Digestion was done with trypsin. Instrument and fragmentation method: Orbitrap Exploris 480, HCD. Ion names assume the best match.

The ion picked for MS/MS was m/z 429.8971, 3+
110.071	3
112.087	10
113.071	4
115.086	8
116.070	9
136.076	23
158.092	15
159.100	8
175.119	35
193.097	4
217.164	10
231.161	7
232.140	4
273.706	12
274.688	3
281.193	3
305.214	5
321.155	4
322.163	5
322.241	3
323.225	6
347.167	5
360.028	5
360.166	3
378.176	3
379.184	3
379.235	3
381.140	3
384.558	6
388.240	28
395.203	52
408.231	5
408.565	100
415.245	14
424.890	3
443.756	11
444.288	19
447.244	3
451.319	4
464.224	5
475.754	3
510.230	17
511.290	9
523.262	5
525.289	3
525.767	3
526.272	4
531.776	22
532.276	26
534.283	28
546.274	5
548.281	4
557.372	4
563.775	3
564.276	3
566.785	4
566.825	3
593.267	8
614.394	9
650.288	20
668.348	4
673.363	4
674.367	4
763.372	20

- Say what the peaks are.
  175.119 = y1 | 395.203 = y3 | 510.230 = y4 | 231.161 = b1^2+ | 447.244 = b5^2+ | 475.754 = b6^2+ | 158.092 = y1-NH3 | 321.155 = y2-NH3 | 378.176 = y3-NH3 | 593.267 = y5-CH4SO | 650.288 = y6-CH4SO | 763.372 = y7-CH4SO | 557.372 = b2-NH3 | 614.394 = b3-NH3 | 548.281 = b7-H2O^2+ | 408.565 = precursor-CH4SO^3+ | 112.087 = imm(R-NH3) | 136.076 = imm(Y) | 305.214 = intact tag

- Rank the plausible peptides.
  (tmtpro)-RLGM(ox)DGYR, firm

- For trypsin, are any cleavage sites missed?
  Missed after R1; count 1.

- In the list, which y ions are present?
  y1, y3 and y4.

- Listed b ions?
  b1, b5 and b6.